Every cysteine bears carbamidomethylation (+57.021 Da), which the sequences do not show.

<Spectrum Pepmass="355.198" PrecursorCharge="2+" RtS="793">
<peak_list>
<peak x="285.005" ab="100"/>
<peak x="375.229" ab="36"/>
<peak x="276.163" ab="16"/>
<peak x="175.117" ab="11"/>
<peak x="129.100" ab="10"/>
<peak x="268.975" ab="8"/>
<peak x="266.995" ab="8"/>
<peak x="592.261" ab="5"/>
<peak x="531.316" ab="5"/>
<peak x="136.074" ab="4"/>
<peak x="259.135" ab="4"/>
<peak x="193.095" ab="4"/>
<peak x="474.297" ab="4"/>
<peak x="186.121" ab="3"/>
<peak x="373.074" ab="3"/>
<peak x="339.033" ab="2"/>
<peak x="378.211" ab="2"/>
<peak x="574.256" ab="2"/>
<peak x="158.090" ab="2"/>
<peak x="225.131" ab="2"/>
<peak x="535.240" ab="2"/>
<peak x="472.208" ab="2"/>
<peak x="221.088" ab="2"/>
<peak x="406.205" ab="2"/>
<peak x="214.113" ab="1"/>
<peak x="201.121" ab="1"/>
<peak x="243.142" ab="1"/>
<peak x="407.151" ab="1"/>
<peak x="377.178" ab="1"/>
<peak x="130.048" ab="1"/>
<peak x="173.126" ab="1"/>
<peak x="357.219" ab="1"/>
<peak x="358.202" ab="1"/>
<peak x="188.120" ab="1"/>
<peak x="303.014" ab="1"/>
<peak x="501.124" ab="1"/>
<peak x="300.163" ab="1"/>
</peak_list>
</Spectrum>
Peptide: GKGTSLF (confidence 60%) or another sequence or form (confidence 40%)
Observed mass: 708.381 Da
Identified fragments: {"186.121": "b2", "225.131": "b3-18", "243.142": "b3"}

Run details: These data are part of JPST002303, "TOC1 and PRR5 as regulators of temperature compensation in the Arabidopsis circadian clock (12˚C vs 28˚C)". The sample was taken from Arabidopsis thaliana. The digest was prepared with trypsin. How were the spectra acquired? On Orbitrap Exploris 480, using HCD.